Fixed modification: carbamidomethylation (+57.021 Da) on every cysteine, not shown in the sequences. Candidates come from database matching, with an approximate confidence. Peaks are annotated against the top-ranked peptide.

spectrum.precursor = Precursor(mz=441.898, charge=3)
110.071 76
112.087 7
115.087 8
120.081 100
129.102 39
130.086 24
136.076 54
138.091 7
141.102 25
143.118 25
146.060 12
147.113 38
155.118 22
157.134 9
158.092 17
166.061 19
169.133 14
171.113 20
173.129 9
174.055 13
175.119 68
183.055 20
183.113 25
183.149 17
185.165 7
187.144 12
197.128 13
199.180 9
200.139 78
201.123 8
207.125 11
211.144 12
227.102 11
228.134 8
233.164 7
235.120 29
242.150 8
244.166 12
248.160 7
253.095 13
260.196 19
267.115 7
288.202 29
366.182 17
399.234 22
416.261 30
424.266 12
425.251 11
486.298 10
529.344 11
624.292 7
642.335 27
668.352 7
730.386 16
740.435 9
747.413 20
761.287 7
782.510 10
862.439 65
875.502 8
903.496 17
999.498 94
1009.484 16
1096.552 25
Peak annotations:
y1 +R	175.119
y2 +L	288.202
y3 +Q	416.261
y4 +L	529.344
y5 +W(diox)	747.413
y6 +D	862.439
y7 +H	999.498
y8 +P	1096.552
b2 +NL	228.134
y1-NH3	158.092
y3-NH3	399.234
y5-NH3	730.386
a2	200.139
imm(H)	110.071
imm(R-NH3)	112.087
Matches:
#1 NLPHDW(diox)LQLR	90%
Modified residues: dioxidation on W6
Matched intensity: 40%
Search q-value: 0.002

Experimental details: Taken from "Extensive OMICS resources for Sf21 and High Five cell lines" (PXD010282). Species in the dataset: Spodoptera frugiperda and Trichoplusia ni. Sample details: strain: Sf21; material: cells; extract: tryptic peptides, high pH reversed-phase prefractionated; method: MaxQuant Andromeda peak list, HCD FTMS. The protease here was trypsin. The software merged each recognised isotope cluster into one peak at charge 1.